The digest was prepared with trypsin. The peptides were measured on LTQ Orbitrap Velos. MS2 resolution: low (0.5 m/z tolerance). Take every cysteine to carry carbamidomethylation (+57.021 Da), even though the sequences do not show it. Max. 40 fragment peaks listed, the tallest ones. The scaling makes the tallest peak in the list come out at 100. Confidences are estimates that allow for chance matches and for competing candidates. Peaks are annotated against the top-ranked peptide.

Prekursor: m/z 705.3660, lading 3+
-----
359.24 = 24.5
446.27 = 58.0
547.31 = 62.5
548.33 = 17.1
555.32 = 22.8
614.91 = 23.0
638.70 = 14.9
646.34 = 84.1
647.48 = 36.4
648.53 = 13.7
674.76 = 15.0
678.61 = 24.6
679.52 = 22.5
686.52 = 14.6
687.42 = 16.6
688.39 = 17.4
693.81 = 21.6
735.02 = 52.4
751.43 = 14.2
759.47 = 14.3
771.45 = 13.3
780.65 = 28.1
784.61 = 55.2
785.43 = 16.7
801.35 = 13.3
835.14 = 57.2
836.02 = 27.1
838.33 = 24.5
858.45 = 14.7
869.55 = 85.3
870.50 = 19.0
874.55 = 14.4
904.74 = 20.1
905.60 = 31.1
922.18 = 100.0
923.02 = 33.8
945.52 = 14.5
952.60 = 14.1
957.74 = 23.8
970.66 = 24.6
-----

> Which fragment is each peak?
- 359.24: y3
- 446.27: y4
- 547.31: y5
- 548.33: y5 iso1
- 555.32: b5
- 638.70: y12 2+
- 646.34: y6
- 647.48: y6 iso1
- 678.61: b13 2+
- 735.02: b14 2+
- 751.43: b7
- 759.47: y7
- 780.65: y15 2+
- 784.61: b15 2+
- 835.14: b16 2+
- 838.33: b8
- 869.55: b17-H2O 2+
- 874.55: y8
- 922.18: y17 2+
- 945.52: y9
- 957.74: y18 2+
- 970.66: b19 2+

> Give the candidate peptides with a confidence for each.
- SLAPWPVSEAMADIVTSALR 99%

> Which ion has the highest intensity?
m/z 922.18 = y17 2+; the last 17 residues (PWPVSEAMADIVTSALR), charge 2+.

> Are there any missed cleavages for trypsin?
Zero.